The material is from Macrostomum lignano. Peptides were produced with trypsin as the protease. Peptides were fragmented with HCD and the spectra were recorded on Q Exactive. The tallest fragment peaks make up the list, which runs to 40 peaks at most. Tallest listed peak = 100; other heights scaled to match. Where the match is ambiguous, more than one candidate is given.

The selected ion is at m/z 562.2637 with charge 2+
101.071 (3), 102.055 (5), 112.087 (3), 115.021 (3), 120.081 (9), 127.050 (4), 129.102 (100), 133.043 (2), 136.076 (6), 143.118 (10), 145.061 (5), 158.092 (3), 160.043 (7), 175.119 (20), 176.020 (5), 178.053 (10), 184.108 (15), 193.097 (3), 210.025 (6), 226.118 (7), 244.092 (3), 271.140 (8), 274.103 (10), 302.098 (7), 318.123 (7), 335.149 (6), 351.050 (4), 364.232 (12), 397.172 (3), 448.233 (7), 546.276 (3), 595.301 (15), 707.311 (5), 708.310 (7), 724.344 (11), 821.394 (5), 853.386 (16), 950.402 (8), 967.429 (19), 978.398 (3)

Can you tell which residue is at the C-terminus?
Arginine, i.e. R.

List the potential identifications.
  [Carbamidomethyl]-VNEEFLC[Carbamidomethyl]R - 0.90

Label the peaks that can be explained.
y1 at 175.119, y2 at 335.149, y3 at 448.233, y4 at 595.301, y5 at 724.344, y6 at 853.386, y7 at 967.429, b2 at 271.140, y1-NH3 at 158.092, y2-NH3 at 318.123, y5-NH3 at 707.311, y7-NH3 at 950.402, a1 at 129.102, int(NE) at 244.092, Imm-E at 102.055, Imm-R-NH3 at 112.087, Imm-F at 120.081, Imm-C(cam) at 133.043

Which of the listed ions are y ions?
y1, y2, y3, y4, y5, y6 and y7.

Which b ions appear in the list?
b2.